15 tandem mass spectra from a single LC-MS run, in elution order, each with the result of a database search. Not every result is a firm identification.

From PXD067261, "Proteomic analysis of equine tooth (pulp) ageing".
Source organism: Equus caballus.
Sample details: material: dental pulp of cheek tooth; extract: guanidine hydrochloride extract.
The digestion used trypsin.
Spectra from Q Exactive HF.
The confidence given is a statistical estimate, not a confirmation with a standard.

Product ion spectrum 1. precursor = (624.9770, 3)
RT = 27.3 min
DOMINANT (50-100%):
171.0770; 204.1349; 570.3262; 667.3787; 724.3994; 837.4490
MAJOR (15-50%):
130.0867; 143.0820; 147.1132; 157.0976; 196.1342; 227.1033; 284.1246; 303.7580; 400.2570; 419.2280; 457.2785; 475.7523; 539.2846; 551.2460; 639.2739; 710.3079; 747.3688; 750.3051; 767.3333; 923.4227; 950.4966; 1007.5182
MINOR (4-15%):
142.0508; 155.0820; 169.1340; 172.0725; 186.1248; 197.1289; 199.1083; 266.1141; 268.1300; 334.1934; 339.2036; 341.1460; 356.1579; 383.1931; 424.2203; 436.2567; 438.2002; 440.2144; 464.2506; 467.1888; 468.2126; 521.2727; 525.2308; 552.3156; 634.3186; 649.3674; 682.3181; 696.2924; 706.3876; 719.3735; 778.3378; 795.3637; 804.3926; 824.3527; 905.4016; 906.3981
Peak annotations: 837.4490: y9, 667.3787: y7, 204.1349: y2, 724.3994: y8, 570.3262: y6, 171.0770: internal-GP[+15.9949], 475.7523: y10(2+), 950.4966: y10, 143.0820: internal-GP[+15.9949]-CO, 284.1246: internal-GP[+15.9949]P[+15.9949], 227.1033: internal-P[+15.9949]P[+15.9949], 400.2570: y4, 1007.5182: y11, 130.0867: y1-NH3, 551.2460: internal-P[+15.9949]P[+15.9949]GPP[+15.9949]G, 419.2280: y9(2+), 147.1132: y1, 923.4227: b11, 457.2785: y5, 157.0976: b2, 906.3981: b11-NH3, 440.2144: b5, 199.1083: internal-P[+15.9949]P[+15.9949]-CO, 334.1934: y7(2+), 155.0820: internal-GP, 186.1248: y2-H2O, 778.3378: b9-NH3, 341.1460: internal-GP[+15.9949]P[+15.9949]G, 383.1931: b4, 525.2308: internal-P[+15.9949]P[+15.9949]GPSG, 268.1300: internal-P[+15.9949]GP, 424.2203: internal-P[+15.9949]GPVG, 521.2727: internal-PP[+15.9949]GPVG, 438.2002: internal-P[+15.9949]GPP[+15.9949]G, 172.0725: internal-GN, 169.1340: internal-PV-CO, 795.3637: b9, 356.1579: internal-PSGN, 464.2506: internal-PP[+15.9949]GPV, 468.2126: internal-P[+15.9949]P[+15.9949]GPS, 197.1289: internal-PV
Likeliest peptide: VGP[+15.9949]P[+15.9949]GPSGNAGP[+15.9949]P[+15.9949]GPP[+15.9949]GPVGK (0.50); VGPP[+15.9949]GP[+15.9949]SGNAGP[+15.9949]P[+15.9949]GPP[+15.9949]GPVGK (0.20); none of these (0.30)

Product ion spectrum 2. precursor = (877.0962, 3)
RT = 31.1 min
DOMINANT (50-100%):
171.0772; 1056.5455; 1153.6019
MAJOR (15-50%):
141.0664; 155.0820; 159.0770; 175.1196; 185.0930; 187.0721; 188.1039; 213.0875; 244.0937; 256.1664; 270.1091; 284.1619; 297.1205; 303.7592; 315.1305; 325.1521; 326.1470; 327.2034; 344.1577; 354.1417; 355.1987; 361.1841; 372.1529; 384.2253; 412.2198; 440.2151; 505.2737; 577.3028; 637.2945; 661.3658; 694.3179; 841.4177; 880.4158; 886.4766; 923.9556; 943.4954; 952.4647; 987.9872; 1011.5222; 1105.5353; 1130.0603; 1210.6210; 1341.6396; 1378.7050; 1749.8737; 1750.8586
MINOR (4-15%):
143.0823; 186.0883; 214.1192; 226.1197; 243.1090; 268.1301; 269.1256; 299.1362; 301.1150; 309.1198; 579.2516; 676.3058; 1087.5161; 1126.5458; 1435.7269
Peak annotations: no ion series assigned
Likeliest peptide: not identified

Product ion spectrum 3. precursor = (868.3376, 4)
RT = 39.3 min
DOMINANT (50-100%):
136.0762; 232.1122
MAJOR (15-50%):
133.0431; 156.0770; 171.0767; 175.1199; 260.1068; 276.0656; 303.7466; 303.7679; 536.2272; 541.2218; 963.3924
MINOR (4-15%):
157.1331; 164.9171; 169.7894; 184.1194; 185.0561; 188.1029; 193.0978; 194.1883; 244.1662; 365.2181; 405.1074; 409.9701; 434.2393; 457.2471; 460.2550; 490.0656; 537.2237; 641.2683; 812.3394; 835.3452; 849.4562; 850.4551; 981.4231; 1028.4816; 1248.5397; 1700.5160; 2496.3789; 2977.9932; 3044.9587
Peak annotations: 136.0762: imm. Y, 232.1122: a2, 536.2272: y4, 276.0656: internal-C[+57.0215]D, 133.0431: a1, 260.1068: b2, 175.1199: y1, 812.3394: y13(2+), 405.1074: internal-C[+57.0215]DE, 835.3452: y7
Likeliest peptide: C[+57.0215]VN[+0.9840]GQC[+57.0215]VC[+57.0215]DEGYTGEDC[+57.0215]AQLRC[+57.0215]PSDC[+57.0215]NSR selected as M+2 (0.40); C[+57.0215]VNGQC[+57.0215]VC[+57.0215]DEGYTGEDC[+57.0215]AQ[+0.9840]LRC[+57.0215]PSDC[+57.0215]NSR selected as M+2 (0.10); C[+57.0215]VNGQC[+57.0215]VC[+57.0215]DEGYTGEDC[+57.0215]AQLRC[+57.0215]PSDC[+57.0215]NSR selected as M+3 (0.10); none of these (0.40)

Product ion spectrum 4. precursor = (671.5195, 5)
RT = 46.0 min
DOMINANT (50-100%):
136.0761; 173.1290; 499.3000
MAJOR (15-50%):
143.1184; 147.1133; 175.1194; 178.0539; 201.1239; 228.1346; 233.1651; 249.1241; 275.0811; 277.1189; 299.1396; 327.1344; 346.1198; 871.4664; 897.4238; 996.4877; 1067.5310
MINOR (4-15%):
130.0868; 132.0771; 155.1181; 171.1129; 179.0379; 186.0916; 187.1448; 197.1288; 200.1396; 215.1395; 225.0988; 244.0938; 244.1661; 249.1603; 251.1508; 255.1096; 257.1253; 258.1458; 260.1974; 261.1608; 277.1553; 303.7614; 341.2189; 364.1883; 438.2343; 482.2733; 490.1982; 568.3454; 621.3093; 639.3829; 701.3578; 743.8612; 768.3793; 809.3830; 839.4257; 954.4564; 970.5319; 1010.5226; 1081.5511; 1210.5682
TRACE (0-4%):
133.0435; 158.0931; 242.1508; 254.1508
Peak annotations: 136.0761: imm. Y, 499.3000: y4, 249.1241: a2, 871.4664: y8, 277.1189: b2, 228.1346: internal-AGV, 175.1194: y1, 970.5319: y9, 701.3578: y6, 257.1253: internal-AGQ, 258.1458: internal-GLS, 482.2733: y4-NH3, 158.0931: y1-NH3
Likeliest peptide: FEAGQSHAGVVQYSHNQM[+15.9949]QEHVGLSDPNIR selected as M+2 (0.40); FEAGQSHAGVVQYSHN[+0.9840]QM[+15.9949]QEHVGLSDPNIR selected as M+1 (0.10); none of these (0.50)

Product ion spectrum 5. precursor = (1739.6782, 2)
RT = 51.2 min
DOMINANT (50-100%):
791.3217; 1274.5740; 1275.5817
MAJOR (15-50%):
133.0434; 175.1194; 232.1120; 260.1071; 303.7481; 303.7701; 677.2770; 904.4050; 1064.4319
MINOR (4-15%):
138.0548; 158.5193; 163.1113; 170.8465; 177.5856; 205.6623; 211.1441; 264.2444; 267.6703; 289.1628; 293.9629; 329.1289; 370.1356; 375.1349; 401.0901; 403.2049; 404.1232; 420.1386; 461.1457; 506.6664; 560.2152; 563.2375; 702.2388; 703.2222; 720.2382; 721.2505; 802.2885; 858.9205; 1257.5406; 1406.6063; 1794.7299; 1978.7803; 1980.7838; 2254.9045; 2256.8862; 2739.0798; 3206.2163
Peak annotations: 1275.5817: y10 isotope, 1274.5740: y10, 791.3217: y6, 232.1120: a2, 1064.4319: y8, 904.4050: y7, 260.1071: b2, 133.0434: a1, 677.2770: y5, 175.1194: y1, 563.2375: y4, 560.2152: b5, 375.1349: b3, 461.1457: internal-DGQC[+57.0215], 289.1628: y2, 703.2222: b6-NH3, 404.1232: internal-C[+57.0215]QD, 403.2049: y3, 2739.0798: y23-NH3, 802.2885: b7-NH3, 1257.5406: y10-NH3, 420.1386: internal-C[+57.0215]VC[+57.0215], 702.2388: b6-H2O, 1978.7803: y16, 720.2382: b6, 211.1441: internal-PL
Likeliest peptide: C[+57.0215]VDGQC[+57.0215]VC[+57.0215]QDGFAGEDC[+57.0215]NEPLC[+57.0215]LNNC[+57.0215]NNR selected as M+3 (0.95)

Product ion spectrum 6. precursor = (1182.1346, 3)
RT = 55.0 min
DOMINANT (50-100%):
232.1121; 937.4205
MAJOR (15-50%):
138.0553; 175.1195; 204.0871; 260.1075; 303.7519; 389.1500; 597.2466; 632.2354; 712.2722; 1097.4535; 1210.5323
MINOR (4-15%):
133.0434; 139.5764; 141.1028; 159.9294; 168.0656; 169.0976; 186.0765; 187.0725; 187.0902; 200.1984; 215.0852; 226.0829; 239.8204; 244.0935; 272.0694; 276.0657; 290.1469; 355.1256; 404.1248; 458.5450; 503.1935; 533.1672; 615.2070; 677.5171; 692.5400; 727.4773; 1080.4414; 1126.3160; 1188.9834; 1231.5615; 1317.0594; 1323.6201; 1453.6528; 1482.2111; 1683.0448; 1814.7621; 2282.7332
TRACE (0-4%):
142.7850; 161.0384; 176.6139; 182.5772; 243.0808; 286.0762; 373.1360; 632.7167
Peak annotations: 232.1121: a2, 937.4205: y7, 260.1075: b2, 1097.4535: y8, 175.1195: y1, 597.2466: y4, 1210.5323: y9, 632.2354: b5, 389.1500: b3, 712.2722: y5, 133.0434: a1, 1323.6201: y10, 355.1256: internal-ENE-H2O, 244.0935: internal-EN, 226.0829: internal-EN-H2O, 503.1935: b4, 615.2070: b5-NH3, 404.1248: internal-NEC[+57.0215], 533.1672: internal-ENEC[+57.0215], 1814.7621: y14, 276.0657: internal-C[+57.0215]D, 290.1469: y2, 187.0725: internal-DA, 373.1360: internal-ENE
Likeliest peptide: C[+57.0215]VENEC[+57.0215]VC[+57.0215]DAGFTGEDC[+57.0215]SELIC[+57.0215]PKDC[+57.0215]FDR selected as M+2 (0.99)

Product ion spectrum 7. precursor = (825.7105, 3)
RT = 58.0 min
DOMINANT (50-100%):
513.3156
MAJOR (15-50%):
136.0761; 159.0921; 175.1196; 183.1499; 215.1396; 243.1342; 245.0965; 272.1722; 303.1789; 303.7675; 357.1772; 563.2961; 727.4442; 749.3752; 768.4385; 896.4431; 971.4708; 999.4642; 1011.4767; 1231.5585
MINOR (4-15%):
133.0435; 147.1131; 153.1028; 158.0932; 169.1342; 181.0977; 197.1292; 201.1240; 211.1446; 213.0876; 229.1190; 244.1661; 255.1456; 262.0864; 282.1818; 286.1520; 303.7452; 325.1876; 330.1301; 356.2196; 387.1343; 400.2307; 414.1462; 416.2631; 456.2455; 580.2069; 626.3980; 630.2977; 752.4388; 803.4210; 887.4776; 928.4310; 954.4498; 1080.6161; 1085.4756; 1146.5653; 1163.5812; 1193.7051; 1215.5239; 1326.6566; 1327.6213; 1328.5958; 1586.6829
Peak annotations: 971.4708: a10, 175.1196: y1, 159.0921: imm. W, 999.4642: b10, 896.4431: y6, 749.3752: y5, 563.2961: y4, 136.0761: imm. Y, 272.1722: y2, 1231.5585: y9, 1011.4767: y7, 400.2307: y3, 255.1456: y2-NH3, 630.2977: b5, 158.0932: y1-NH3, 580.2069: internal-PM[+15.9949]GYD, 928.4310: b9
Likeliest peptide: GTWERPGGSAPM[+15.9949]GYDFWYQPR selected as M+1 (0.70); GTWERPGGSAP[+15.9949]MGYDFWYQPR selected as M+1 (0.30)

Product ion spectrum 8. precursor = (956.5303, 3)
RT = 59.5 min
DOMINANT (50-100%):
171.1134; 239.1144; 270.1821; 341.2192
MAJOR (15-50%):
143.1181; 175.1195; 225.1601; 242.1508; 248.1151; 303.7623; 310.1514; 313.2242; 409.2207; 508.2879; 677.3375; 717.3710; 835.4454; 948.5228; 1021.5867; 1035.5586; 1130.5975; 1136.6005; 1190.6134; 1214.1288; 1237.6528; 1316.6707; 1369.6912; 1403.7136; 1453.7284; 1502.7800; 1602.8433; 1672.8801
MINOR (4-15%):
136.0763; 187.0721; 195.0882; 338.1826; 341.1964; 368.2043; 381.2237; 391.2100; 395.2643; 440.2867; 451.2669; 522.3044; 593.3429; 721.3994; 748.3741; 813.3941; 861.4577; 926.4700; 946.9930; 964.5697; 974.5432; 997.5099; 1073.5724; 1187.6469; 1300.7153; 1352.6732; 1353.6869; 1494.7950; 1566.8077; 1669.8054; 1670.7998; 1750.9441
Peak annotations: 341.2192: b4, 270.1821: b3, 171.1134: b2, 242.1508: internal-AVA, 1035.5586: y9, 835.4454: y7, 175.1195: y1, 143.1181: a2, 313.2242: a4, 677.3375: internal-PNRPPD, 1237.6528: y11, 948.5228: y8, 1136.6005: y10, 1453.7284: y13, 1214.1288: y22(2+), 338.1826: y2, 593.3429: y5, 136.0763: imm. Y, 451.2669: y3, 1353.6869: y12 isotope, 1300.7153: b13, 721.3994: y6, 187.0721: internal-DA, 1566.8077: y14, 522.3044: y4, 1073.5724: b21(2+), 1352.6732: y12, 440.2867: b5, 1187.6469: b12, 1750.9441: y16, 368.2043: internal-PNR
Likeliest peptide: VAVAVPNRPPDAILTDTTSLNQAALYR selected as M+1 (0.90)

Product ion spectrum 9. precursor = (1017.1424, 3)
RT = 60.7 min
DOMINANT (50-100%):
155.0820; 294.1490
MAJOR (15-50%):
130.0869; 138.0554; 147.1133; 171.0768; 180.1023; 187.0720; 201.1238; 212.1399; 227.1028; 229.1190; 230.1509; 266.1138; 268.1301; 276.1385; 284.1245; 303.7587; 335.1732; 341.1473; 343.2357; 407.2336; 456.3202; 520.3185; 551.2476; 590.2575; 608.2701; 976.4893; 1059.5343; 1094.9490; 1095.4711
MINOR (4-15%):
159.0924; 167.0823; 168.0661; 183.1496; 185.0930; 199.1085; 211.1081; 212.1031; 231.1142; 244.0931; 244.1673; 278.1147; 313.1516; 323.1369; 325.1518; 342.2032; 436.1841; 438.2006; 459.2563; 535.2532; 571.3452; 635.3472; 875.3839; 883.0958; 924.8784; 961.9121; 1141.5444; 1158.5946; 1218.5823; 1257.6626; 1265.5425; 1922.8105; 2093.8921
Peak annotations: 294.1490: y2, 155.0820: b2, 230.1509: y2-CH4SO, 407.2336: y3, 147.1133: y1, 284.1245: b3, 187.0720: internal-EG, 343.2357: y3-CH4SO, 608.2701: b7, 266.1138: b3-H2O, 456.3202: y4-CH4SO, 341.1473: b4, 130.0869: y1-NH3, 520.3185: y4, 171.0768: internal-P[+15.9949]G, 201.1238: internal-LD-CO, 229.1190: internal-LD, 268.1301: internal-GPP[+15.9949], 227.1028: internal-PE, 1094.9490: b21(2+), 551.2476: b6, 590.2575: b7-H2O, 276.1385: y2-H2O, 571.3452: y5-CH4SO, 1265.5425: b24(2+), 199.1085: internal-PE-CO, 211.1081: internal-PP[+15.9949], 325.1518: internal-GPP[+15.9949]G, 342.2032: internal-ILD, 635.3472: y5, 323.1369: b4-H2O, 535.2532: internal-PP[+15.9949]GPP[+15.9949]G, 438.2006: b5, 875.3839: b10, 313.1516: a4
Likeliest peptide: GPEGPP[+15.9949]GPP[+15.9949]GPPGRP[+15.9949]EMDEC[+57.0215]EILDIIM[+15.9949]K (0.30); GPEGPP[+15.9949]GP[+15.9949]P[+15.9949]GPPGRPEMDEC[+57.0215]EILDIIM[+15.9949]K (0.05); none of these (0.65)

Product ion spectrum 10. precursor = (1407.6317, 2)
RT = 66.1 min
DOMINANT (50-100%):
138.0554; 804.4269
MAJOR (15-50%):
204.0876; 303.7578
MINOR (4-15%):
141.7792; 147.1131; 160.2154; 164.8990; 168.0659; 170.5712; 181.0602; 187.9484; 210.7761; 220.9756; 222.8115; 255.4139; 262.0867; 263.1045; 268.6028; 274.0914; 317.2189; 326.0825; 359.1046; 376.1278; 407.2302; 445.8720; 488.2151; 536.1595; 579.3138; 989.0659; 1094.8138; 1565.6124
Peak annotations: 804.4269: y8, 536.1595: b4, 488.2151: internal-PGAFD, 317.2189: y3, 262.0867: b2, 376.1278: b3, 359.1046: b3-NH3, 579.3138: y5, 147.1131: y1
Likeliest peptide: NM[+15.9949]NC[+57.0215]IEMGGNPLENSGFQPGAFDGLK selected as M+1 (0.85); none of these (0.15)

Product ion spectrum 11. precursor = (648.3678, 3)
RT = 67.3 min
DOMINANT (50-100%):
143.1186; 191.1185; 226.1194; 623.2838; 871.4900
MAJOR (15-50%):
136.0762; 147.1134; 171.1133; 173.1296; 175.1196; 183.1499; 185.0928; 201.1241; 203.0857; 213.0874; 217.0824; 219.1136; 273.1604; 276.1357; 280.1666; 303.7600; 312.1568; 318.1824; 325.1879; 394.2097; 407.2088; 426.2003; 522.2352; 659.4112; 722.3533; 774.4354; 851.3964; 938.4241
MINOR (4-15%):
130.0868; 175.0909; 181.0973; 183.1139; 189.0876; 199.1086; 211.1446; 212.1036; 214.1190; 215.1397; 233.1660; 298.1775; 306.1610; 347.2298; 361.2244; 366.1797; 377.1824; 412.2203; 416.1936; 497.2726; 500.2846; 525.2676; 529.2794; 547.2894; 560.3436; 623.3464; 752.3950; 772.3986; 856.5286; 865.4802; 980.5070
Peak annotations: 871.4900: y8, 191.1185: a2, 318.1824: internal-FGI, 325.1879: internal-PQV, 276.1357: b3, 219.1136: b2, 426.2003: internal-PDVN, 147.1134: y1, 659.4112: y6, 774.4354: y7, 280.1666: internal-SIP-H2O, 312.1568: internal-PDV, 347.2298: y3, 525.2676: internal-PDVNV, 130.0868: y1-NH3, 298.1775: internal-SIP, 215.1397: y4-NH3(2+), 547.2894: b6, 529.2794: b6-H2O, 412.2203: internal-PQVS, 772.3986: b8, 560.3436: y5
Likeliest peptide: AFGISAPQVSIPDVNVSLK selected as M+1 (0.90)

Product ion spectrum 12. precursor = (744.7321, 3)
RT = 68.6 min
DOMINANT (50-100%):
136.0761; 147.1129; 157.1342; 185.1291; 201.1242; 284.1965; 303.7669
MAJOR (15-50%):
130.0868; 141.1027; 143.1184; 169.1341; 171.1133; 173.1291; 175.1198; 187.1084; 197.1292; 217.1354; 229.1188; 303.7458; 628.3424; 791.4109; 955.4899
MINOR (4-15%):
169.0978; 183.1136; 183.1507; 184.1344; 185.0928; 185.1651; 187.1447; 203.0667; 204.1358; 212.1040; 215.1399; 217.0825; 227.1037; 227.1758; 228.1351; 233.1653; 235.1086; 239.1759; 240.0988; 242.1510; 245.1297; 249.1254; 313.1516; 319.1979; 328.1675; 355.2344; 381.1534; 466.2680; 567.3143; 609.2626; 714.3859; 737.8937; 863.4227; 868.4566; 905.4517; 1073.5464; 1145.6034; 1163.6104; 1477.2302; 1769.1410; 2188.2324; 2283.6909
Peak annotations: 157.1342: a2, 185.1291: b2, 201.1242: y2-NH3, 147.1129: y1, 284.1965: b3, 955.4899: y9, 130.0868: y1-NH3, 567.3143: y5, 466.2680: y4, 868.4566: y8, 355.2344: b4, 1163.6104: b12, 242.1510: internal-AIG, 714.3859: y6, 381.1534: internal-GAHD, 319.1979: y3, 1145.6034: b12-H2O
Likeliest peptide: ALVAIGAHDLDSLSGPFTFTAK selected as M+1 (0.99)

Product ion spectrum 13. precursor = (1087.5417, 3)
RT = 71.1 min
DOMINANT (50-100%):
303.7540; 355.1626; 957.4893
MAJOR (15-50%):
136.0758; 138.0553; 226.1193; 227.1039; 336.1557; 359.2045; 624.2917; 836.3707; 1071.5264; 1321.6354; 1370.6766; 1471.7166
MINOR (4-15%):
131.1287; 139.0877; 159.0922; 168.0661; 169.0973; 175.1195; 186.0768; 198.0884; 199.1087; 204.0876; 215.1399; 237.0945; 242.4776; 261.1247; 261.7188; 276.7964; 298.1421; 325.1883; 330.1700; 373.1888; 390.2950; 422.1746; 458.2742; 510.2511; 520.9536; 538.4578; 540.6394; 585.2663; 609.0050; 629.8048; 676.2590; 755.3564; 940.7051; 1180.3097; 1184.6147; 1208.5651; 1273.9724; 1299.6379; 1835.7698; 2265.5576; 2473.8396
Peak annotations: 957.4893: y8, 355.1626: internal-PEQ, 1321.6354: b11, 1071.5264: y9, 836.3707: b7, 1471.7166: y13, 624.2917: b5, 359.2045: y3, 1370.6766: y12, 1299.6379: y11, 373.1888: internal-PQF, 585.2663: internal-PDPQF, 1208.5651: b10, 1184.6147: y10, 510.2511: b4, 325.1883: internal-LNP, 175.1195: y1, 458.2742: y4
Likeliest peptide: MQHLNPDPQFIPEQITADINPEC[+57.0215]LVSPR selected as M+1 (0.98)

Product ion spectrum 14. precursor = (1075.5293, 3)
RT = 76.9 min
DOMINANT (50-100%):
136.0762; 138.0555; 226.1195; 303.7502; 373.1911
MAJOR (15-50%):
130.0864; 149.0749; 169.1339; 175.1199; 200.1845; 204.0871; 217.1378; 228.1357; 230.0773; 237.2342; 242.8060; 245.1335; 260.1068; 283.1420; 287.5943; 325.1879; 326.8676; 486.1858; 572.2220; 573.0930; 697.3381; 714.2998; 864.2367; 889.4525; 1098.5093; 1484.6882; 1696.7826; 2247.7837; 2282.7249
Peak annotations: 373.1911: b3, 1696.7826: y16, 217.1378: a2, 1098.5093: y10, 697.3381: y6, 283.1420: internal-PNA, 1484.6882: y14, 245.1335: b2, 130.0864: y1-NH3
Likeliest peptide: IMQLGTLVDN[+0.9840]LTIDPDTGDILAGC[+57.0215]HPNAMK (0.50); IMQLGTLVDNLTIDPDTGDILAGC[+57.0215]HPNAMK selected as M+1 (0.05); none of these (0.45)

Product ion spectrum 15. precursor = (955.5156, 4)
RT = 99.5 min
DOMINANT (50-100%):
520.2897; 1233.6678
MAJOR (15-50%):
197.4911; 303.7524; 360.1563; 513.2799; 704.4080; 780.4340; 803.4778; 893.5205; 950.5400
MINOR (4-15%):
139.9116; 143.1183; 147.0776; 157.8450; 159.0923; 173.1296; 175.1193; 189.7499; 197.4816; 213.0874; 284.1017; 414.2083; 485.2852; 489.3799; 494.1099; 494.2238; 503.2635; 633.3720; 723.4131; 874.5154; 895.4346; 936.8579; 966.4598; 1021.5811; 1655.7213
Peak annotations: 1233.6678: y11, 520.2897: y4, 513.2799: b5, 704.4080: y6, 360.1563: internal-PDF, 950.5400: b10, 780.4340: b8, 893.5205: b9, 803.4778: y7, 874.5154: y8, 1021.5811: y9, 723.4131: b7, 633.3720: y5, 175.1193: y1, 485.2852: a5, 213.0874: internal-PD, 503.2635: y4-NH3, 414.2083: b4
Likeliest peptide: REGAVPIGIGIGNADITEMQTISFIPDFAVAIPTFR selected as M+2 (0.85); none of these (0.15)